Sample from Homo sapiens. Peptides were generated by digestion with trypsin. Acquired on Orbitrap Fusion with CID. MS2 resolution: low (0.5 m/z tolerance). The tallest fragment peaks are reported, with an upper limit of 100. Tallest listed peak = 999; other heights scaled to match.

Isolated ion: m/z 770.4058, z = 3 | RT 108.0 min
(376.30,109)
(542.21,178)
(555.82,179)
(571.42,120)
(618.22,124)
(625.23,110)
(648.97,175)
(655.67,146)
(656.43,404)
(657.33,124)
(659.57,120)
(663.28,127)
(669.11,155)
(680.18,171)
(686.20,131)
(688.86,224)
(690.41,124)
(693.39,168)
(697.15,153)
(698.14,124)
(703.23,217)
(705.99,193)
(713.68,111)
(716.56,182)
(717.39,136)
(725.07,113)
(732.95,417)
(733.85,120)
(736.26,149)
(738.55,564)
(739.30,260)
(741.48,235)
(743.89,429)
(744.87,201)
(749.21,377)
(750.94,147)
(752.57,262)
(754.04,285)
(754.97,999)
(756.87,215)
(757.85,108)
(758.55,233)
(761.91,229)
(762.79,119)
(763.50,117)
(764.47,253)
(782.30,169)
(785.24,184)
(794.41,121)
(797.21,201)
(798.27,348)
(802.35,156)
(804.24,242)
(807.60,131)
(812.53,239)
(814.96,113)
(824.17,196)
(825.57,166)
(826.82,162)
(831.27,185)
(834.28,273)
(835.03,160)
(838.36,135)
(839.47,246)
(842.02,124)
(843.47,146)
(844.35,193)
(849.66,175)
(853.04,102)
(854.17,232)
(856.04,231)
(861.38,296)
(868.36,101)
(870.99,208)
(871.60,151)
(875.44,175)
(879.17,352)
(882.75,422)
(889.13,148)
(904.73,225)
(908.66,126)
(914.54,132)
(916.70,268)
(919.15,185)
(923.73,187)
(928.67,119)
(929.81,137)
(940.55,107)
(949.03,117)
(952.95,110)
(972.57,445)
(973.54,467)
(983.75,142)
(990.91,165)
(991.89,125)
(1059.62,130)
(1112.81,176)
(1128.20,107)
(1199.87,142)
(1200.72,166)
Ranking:
1. (+229.16)-VFLSYC(+57.02)SLHGAQ(+0.98)GGGLASVR [45%]
2. (+229.16)-VFLSYC(+57.02)SLHGAQGGGLASVR with an M+1 precursor [45%]
The extra dalton could be deamidation or an isotope peak.
Assignments (best match): 555.82 [y12++], 571.42 [b3-H2O], 669.11 [b9++], 716.56 [y8], 732.95 [b11++], 839.47 [b5], 882.75 [b15++], 973.54 [y11]